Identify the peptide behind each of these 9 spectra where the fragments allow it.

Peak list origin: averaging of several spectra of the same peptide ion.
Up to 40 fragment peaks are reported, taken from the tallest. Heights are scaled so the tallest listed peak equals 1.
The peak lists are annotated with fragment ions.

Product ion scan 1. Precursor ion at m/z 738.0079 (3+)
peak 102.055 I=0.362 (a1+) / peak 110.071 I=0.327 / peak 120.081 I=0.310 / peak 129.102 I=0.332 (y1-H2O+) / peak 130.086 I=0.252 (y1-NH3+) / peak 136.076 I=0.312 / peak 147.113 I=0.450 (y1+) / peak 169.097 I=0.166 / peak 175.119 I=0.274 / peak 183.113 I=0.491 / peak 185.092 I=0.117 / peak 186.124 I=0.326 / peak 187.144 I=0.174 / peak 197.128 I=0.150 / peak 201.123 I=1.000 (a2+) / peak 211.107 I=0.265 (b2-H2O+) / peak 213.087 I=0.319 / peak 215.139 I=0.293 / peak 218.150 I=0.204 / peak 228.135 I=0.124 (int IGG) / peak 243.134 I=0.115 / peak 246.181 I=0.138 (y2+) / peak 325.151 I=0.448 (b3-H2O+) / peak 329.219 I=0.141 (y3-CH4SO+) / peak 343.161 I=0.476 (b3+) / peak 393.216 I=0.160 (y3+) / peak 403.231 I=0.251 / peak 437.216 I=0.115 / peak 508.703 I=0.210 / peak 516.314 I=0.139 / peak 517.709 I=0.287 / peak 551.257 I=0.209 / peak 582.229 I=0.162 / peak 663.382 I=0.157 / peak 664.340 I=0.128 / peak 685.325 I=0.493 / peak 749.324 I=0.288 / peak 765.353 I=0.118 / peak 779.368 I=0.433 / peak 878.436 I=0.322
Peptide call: EVNVPDIGGDEVEVTEVM[Oxidation]VK with a potassium ion in place of a proton (+37.956 Da); the site is not settled, 60%; other, 40%

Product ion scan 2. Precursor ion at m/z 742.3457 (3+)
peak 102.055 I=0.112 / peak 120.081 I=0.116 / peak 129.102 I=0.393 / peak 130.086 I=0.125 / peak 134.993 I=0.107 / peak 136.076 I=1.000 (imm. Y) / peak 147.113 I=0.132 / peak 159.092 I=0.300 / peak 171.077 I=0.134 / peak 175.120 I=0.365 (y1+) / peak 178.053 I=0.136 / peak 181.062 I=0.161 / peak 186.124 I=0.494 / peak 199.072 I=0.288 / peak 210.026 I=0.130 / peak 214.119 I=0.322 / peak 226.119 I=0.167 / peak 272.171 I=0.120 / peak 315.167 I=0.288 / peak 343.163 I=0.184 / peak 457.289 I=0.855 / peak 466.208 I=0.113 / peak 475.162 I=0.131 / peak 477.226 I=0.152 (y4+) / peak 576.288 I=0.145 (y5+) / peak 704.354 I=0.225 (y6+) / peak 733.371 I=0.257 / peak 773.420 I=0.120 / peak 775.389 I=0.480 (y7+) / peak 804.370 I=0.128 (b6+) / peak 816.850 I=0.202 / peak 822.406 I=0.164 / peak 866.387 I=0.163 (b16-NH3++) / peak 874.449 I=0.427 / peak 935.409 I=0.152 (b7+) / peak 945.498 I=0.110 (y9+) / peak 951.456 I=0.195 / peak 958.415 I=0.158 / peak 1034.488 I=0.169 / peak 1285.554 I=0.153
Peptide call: YRTYGYMNGSSAVAQVNMGR, 90%
Elemental formula: C94H145N29O30S2

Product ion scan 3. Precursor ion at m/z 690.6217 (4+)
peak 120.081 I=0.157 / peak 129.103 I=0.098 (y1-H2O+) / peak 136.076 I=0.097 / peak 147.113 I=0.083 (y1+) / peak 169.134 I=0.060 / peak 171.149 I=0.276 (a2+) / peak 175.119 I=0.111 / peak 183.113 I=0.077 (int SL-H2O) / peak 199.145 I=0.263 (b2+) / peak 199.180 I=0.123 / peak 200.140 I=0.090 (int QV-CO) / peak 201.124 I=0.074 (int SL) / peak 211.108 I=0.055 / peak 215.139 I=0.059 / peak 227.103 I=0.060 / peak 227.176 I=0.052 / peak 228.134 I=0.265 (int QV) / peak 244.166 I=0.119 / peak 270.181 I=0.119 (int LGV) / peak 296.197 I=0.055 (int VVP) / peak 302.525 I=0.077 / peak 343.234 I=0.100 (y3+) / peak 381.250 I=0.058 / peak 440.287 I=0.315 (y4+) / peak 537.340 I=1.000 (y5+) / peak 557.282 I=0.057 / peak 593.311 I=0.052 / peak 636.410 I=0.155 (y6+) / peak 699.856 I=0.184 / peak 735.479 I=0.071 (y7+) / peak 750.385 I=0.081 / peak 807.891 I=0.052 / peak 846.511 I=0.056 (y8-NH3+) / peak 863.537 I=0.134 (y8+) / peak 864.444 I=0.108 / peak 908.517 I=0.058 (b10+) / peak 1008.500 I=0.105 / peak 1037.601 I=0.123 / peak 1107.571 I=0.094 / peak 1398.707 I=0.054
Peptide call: VVVSLGPQGALGVDSEN[Deamidated]C[Carbamidomethyl]IQVVPPPVK, 90%
Elemental formula: C122H203N31O39S | Source protein: ATP-dependent 6-phosphofructokinase isozyme 2 (pfkB, P06999) | Protein's organism: Escherichia coli

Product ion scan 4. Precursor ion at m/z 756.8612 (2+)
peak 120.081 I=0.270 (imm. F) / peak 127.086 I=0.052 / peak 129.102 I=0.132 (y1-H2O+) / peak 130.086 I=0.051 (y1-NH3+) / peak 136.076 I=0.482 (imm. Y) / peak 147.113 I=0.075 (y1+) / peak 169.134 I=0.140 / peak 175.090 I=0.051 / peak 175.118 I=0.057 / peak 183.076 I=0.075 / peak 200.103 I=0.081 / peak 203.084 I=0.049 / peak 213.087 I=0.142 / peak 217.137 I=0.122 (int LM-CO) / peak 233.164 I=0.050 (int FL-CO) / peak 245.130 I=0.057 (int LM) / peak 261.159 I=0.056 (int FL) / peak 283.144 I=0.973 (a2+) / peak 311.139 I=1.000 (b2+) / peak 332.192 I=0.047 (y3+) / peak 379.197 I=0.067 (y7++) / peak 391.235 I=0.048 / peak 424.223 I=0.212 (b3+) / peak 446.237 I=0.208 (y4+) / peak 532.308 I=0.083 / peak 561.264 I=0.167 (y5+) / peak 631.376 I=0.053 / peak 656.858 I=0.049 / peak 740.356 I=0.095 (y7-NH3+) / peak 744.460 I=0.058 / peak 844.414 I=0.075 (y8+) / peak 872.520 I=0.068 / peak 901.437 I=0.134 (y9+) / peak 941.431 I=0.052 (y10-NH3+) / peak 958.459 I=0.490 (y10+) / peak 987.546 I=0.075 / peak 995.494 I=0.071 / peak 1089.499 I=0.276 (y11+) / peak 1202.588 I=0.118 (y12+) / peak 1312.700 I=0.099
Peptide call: YFLMGGSPVDNNAK, 99%
Elemental formula: C67H101N17O21S | Source protein: D-xylose-binding periplasmic protein (xylF, P37387) | Protein's organism: Escherichia coli

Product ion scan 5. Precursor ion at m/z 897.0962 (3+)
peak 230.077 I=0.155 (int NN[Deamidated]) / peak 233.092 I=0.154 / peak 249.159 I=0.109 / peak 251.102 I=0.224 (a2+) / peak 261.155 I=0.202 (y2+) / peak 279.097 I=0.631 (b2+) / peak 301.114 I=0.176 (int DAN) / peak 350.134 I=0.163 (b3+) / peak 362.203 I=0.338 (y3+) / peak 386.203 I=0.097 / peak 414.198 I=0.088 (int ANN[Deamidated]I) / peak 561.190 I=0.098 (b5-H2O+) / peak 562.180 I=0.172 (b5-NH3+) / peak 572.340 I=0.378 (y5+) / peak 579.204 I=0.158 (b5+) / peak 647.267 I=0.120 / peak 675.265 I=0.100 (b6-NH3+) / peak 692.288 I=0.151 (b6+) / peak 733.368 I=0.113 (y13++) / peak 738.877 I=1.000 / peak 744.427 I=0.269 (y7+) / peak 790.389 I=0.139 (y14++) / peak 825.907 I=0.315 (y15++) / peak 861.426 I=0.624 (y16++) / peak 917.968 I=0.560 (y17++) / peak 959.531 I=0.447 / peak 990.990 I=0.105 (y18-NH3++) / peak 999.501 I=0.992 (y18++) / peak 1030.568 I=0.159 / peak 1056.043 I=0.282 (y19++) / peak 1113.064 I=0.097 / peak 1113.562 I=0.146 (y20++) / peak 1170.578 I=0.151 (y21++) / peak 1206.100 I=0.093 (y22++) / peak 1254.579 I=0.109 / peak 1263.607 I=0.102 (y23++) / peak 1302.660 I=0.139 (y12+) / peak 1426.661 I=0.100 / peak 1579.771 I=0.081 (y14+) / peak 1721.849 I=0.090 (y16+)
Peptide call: YDANN[Deamidated]IYLAANYGETRN[Deamidated]ATPITNK, 50%; YDAN[Deamidated]NIYLAANYGETRN[Deamidated]ATPITNK, 45%
These differ only in where the modification sits.
Source protein: Outer membrane porin F (ompF, P02931) | Protein's organism: Escherichia coli

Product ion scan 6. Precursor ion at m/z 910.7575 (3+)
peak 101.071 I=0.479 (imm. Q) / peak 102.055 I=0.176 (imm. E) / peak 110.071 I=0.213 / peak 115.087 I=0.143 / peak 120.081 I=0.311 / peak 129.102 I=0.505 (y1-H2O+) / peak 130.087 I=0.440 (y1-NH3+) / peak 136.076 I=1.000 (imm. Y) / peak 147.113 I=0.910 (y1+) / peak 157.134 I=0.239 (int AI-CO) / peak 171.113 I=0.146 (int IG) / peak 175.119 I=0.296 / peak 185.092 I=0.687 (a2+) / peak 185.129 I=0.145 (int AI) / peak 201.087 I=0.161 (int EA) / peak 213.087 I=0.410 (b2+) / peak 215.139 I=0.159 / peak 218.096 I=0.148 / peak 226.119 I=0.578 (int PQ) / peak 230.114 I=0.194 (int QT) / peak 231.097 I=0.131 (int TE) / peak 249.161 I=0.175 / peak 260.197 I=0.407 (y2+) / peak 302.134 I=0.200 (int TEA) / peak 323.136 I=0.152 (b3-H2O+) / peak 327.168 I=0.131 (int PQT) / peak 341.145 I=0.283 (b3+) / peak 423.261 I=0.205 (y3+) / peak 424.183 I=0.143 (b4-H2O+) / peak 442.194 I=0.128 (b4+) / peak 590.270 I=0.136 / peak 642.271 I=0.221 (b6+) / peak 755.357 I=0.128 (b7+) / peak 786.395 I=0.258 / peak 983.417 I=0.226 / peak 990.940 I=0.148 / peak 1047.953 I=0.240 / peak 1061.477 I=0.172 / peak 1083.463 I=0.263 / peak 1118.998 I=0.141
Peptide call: DPQTEAIVMIGEIGGSAEEEAAAYIK with a potassium ion in place of a proton (+37.956 Da); the site is not settled, 90%
Source protein: Succinate--CoA ligase [ADP-forming] subunit alpha (sucD, P0AGE9) | Protein's organism: Escherichia coli

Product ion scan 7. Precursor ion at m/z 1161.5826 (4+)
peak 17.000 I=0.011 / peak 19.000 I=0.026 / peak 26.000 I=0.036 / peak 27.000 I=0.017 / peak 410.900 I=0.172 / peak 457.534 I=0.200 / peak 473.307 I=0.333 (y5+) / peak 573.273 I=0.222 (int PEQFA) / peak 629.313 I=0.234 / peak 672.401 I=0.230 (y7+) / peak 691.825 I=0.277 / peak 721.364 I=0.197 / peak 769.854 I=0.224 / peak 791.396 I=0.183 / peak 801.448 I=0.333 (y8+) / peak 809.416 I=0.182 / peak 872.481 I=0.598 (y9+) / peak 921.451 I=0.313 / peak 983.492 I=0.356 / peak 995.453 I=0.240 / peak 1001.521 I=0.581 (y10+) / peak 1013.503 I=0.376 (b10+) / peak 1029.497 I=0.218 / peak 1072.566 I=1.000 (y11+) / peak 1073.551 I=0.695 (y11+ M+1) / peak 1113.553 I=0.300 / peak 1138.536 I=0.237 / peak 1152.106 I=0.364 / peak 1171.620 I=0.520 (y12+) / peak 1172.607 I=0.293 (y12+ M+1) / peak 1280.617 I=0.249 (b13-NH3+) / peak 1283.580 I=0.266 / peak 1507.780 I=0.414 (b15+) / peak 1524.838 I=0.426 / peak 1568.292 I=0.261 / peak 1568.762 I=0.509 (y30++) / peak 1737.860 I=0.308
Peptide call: WQSGLN[Deamidated]GGLVVANPIPEQFAMPEHTIN[Deamidated]AAIDQAVAEAEAQGVIGK, 40%; WQSGLN[Deamidated]GGLVVAN[Deamidated]PIPEQFAMPEHTINAAIDQAVAEAEAQGVIGK, 10%; other, 50%
These differ only in where the modification sits.

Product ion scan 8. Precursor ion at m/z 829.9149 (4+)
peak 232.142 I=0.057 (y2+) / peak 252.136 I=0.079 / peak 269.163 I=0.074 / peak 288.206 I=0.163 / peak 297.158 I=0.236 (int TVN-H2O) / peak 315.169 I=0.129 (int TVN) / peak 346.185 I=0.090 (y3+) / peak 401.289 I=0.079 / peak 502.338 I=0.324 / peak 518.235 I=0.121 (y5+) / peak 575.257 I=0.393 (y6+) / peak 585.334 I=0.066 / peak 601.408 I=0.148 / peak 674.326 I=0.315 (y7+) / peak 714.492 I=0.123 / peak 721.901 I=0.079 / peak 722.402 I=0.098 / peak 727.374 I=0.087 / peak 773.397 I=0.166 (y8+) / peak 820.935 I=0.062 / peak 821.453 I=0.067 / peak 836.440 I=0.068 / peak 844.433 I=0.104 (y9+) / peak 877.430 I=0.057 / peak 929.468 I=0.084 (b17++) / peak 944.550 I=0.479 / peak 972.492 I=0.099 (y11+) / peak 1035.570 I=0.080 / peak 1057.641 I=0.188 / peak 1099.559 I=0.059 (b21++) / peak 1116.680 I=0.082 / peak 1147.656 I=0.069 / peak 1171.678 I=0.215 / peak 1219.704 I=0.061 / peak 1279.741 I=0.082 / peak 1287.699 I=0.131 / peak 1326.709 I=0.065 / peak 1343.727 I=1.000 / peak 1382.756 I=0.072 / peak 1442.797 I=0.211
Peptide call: WTVNLDMPSLSLRGESAPATAFGAAVVGGDNGR, 90%
Elemental formula: C143H226N42O47S

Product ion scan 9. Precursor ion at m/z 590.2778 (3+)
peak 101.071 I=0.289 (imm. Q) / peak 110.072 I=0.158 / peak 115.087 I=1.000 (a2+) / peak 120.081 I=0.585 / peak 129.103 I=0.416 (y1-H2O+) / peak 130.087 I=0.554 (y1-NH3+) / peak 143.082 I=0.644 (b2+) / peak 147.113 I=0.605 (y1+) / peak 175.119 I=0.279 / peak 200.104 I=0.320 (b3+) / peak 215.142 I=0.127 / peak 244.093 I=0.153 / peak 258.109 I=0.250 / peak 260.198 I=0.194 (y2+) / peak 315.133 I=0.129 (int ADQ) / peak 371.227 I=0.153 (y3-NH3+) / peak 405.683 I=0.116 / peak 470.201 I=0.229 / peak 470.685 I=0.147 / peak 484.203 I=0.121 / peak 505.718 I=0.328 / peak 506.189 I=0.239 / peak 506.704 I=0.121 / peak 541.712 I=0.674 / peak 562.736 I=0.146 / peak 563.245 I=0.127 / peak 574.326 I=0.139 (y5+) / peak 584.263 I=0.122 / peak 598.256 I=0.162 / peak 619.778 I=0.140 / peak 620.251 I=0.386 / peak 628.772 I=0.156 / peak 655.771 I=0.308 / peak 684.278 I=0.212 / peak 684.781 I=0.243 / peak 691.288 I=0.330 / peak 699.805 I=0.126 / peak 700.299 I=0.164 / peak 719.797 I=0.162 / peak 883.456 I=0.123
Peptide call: AAGAELVGMEDLADQIK and a potassium ion in place of a proton (+37.956 Da), position not fixed by the fragments, 90%
Source protein: Large ribosomal subunit protein uL1 (rplA, P0A7L0) | Protein's organism: Escherichia coli

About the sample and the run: The sample material stems from Escherichia coli. These are HCD spectra.